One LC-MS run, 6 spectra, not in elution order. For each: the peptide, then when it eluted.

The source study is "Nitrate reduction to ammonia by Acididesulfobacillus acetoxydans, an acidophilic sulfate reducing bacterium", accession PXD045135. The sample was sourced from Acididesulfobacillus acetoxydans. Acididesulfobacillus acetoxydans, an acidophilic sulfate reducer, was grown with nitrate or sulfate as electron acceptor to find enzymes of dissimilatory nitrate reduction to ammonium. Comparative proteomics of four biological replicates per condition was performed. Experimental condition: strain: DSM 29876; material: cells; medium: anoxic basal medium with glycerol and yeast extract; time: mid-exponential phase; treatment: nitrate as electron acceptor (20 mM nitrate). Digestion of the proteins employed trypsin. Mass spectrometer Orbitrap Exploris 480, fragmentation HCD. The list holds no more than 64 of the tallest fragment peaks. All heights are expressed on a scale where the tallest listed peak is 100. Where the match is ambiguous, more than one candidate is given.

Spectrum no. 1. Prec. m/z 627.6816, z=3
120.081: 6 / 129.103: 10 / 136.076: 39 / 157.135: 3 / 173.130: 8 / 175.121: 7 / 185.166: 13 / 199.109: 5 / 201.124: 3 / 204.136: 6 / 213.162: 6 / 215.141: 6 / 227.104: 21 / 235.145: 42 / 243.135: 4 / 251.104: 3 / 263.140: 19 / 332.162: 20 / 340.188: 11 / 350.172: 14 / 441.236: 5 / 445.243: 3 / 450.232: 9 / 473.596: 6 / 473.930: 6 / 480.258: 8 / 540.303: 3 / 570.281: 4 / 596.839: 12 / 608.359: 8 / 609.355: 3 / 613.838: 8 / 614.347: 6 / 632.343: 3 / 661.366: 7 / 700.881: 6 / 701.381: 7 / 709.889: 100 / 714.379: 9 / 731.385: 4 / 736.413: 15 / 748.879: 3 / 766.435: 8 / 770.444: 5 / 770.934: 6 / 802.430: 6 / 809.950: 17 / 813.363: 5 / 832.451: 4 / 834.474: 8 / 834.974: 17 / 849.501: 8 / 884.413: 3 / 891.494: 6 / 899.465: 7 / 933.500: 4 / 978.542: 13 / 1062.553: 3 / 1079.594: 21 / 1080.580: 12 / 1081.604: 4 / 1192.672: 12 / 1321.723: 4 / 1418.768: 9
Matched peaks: imm. Y 136.076, internal-SL-CO 173.130, y1 175.121, internal-PE-CO 199.109, internal-SL 201.124, internal-LT 215.141, internal-PE 227.104, a2 235.145, internal-EL 243.135, internal-YS 251.104, b2 263.140, b3-H2O 332.162, internal-LPE 340.188, b3 350.172, internal-PELT 441.236, b4-H2O 445.243, y4 480.258, y9²⁺ 540.303, internal-PELTE 570.281, y10²⁺ 596.839, y5 608.359, y11²⁺ 661.366, y12-H2O²⁺ 700.881, b12²⁺ 701.381, y12²⁺ 709.889, y6 736.413, y13²⁺ 766.435, b7 802.430, y14²⁺ 809.950, y7 849.501, y15²⁺ 891.494, y8 978.542, y9-NH3 1062.553, y9 1079.594, y10 1192.672, y11 1321.723, y12 1418.768
Proposed peptides:
  VYSLPELTEIQKYAAR, 0.99
Recorded at 32.3 min

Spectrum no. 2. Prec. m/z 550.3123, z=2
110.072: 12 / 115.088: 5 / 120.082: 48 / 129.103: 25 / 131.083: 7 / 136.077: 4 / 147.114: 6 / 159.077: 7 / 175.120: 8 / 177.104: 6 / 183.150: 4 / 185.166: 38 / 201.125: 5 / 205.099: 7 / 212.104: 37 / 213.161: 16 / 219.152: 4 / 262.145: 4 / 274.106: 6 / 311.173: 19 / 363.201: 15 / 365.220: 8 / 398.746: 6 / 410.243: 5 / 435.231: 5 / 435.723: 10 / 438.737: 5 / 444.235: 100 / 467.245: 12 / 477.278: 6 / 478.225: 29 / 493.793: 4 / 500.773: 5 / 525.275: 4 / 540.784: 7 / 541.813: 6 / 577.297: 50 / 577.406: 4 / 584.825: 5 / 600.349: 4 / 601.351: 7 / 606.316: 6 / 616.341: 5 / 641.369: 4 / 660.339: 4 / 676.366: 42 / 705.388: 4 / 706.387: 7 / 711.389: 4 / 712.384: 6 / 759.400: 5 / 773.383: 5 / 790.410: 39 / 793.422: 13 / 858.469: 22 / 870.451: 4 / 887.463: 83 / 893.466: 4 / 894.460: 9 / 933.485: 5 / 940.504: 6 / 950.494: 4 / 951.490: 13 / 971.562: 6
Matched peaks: y1 175.120, a2 185.166, internal-PN 212.104, b2 213.161, internal-PNV 311.173, y3 363.201, internal-PNVV 410.243, y8-H2O²⁺ 435.231, y8-NH3²⁺ 435.723, y8²⁺ 444.235, y4 478.225, y9²⁺ 500.773, y5 577.297, y6 676.366, y7-NH3 773.383, y7 790.410, y8 887.463
Proposed peptides:
  VLPNVVDTSR, 0.99
Recorded at 16.9 min

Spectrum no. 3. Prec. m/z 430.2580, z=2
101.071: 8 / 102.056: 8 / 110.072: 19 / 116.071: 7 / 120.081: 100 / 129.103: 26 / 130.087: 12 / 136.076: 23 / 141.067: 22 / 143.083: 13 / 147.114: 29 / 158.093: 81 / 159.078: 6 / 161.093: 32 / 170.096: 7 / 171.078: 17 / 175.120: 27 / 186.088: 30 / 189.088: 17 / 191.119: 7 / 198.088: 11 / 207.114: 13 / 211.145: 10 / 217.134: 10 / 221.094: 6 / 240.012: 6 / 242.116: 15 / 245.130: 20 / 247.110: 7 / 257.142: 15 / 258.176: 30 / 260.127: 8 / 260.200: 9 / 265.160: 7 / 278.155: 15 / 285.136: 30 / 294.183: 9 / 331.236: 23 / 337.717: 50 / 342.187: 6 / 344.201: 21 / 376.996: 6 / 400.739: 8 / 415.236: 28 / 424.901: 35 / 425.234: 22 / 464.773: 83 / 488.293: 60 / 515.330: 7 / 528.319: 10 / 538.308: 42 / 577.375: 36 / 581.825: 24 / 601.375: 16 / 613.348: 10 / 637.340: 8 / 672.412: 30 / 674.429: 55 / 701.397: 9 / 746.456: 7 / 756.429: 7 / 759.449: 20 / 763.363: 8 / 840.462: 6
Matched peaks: imm. F 120.081, y1-H2O 129.103, y1-NH3 130.087, y1 147.114, a2 158.093, b2 186.088, y2 260.200, y3 331.236, y6²⁺ 337.717, internal-PFV 344.201, internal-APFV 415.236, internal-PFVAL 528.319, y5 577.375, y6 674.429
Proposed peptides:
  NAPFVALK, 0.98
Recorded at 19.5 min

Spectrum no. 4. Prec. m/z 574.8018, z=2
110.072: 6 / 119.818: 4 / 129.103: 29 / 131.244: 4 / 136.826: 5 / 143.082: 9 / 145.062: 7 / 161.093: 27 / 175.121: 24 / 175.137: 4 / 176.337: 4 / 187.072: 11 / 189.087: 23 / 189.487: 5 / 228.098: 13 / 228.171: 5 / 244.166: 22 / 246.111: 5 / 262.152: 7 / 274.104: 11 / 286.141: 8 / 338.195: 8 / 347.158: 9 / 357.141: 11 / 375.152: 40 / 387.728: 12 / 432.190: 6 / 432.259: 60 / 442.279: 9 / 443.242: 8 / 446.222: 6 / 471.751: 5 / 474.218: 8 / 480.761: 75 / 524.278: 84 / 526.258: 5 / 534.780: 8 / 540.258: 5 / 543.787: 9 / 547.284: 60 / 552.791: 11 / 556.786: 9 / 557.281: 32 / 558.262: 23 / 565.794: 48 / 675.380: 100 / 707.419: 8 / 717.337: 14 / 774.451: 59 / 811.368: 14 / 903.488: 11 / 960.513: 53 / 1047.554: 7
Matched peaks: a2 161.093, y1 175.121, internal-GE 187.072, b2 189.087, b3-H2O 228.098, b3 246.111, y2 262.152, internal-GEV 286.141, y6²⁺ 338.195, a4 347.158, b4-H2O 357.141, b4 375.152, y7²⁺ 387.728, y8-H2O²⁺ 443.242, a5 446.222, y9-H2O²⁺ 471.751, b5 474.218, y9²⁺ 480.761, p-H2O²⁺ 565.794, y6 675.380, y7 774.451, y8 903.488, y9 960.513
Proposed peptides:
  STGEVVINSSR, 0.99
Recorded at 6.3 min

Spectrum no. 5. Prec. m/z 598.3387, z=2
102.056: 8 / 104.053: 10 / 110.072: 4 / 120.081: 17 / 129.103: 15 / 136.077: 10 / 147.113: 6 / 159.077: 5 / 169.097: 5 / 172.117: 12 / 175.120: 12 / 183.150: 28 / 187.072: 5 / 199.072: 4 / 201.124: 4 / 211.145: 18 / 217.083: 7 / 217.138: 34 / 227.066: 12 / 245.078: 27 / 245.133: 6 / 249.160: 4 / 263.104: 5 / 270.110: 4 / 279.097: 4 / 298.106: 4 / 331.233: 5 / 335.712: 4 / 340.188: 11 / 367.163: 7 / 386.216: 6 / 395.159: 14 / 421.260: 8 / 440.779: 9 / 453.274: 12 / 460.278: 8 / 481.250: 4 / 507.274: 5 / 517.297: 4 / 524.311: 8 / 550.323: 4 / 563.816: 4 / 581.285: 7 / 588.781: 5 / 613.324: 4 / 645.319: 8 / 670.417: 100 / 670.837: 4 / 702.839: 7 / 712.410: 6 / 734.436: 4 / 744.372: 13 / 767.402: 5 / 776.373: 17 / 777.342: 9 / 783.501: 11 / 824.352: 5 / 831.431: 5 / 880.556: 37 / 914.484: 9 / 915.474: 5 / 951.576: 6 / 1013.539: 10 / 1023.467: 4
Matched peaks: a1 102.056, y1-H2O 129.103, y1 147.113, y2-NH3 201.124, a2 217.083, b2-H2O 227.066, b2 245.078, b3-H2O 298.106, y3 331.233, y6²⁺ 335.712, internal-PIE 340.188, b4-H2O 395.159, y8²⁺ 440.779, internal-LPIE 453.274, y4 460.278, internal-PIELA 524.311, internal-PLPIE 550.323, y6 670.417, y7 783.501, y8 880.556
Proposed peptides:
  EDAPLPIELAK, 0.99
Recorded at 26.8 min

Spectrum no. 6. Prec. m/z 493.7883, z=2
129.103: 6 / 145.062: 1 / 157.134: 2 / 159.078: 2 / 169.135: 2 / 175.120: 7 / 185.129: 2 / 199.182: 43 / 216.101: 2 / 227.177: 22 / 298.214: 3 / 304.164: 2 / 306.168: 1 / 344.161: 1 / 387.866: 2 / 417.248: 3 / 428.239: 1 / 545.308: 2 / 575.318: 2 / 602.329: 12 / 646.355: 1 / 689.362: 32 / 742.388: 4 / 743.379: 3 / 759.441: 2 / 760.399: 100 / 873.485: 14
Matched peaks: internal-SG 145.062, internal-LA-CO 157.134, internal-AS 159.078, y1 175.120, internal-LA 185.129, a2 199.182, internal-ASG 216.101, b2 227.177, b3 298.214, y2 304.164, internal-ASGQ 344.161, y3 417.248, y8-H2O²⁺ 428.239, y4 545.308, y5 602.329, y6 689.362, y7-H2O 742.388, y7-NH3 743.379, y7 760.399, y8 873.485
Proposed peptides:
  LLASGQLER, 0.99
Recorded at 13.5 min